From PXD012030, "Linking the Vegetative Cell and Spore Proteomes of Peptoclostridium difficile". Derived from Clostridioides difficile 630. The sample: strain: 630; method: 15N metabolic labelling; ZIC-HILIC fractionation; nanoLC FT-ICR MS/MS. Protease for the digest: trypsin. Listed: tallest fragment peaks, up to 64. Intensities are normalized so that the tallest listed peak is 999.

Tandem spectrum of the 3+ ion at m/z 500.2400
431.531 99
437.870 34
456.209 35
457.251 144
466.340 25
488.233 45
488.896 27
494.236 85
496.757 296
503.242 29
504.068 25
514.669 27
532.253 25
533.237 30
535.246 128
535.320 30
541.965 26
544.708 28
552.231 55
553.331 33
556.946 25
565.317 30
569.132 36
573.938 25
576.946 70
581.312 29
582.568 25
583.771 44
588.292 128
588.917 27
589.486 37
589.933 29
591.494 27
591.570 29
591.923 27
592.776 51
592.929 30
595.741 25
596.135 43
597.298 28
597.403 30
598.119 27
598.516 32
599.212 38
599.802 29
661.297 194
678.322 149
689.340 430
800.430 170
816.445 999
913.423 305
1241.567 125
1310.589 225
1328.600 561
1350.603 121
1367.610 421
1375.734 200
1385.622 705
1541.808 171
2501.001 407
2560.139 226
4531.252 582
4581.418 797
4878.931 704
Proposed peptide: IGSGPSSSHTMGPQR (prob. 99%)
Modified residues: none; Calculated mass: 1497.6994 Da; Explained intensity: 35%; Backbone bonds with an ion: 8 of 14; Protein: L-serine dehydratase (sdaB, Q17ZW7); Position in protein: 10-24; Species: Clostridioides difficile; Neutral mass: 1497.698 Da; Order not fixed by the main ion series: P5-S7, S8-H9, G12-R15
Assigned peaks: 456.209 is b10²⁺, 457.251 is y4, 494.236 is p-H2O³⁺, 535.246 is y10-H2O²⁺, 583.771 is y11-H2O²⁺, 588.292 is y5, 592.776 is y11²⁺, 689.340 is y6, 913.423 is y8, 1241.567 is y12, 1310.589 is y13-H2O, 1328.600 is y13, 1367.610 is y14-H2O, 1385.622 is y14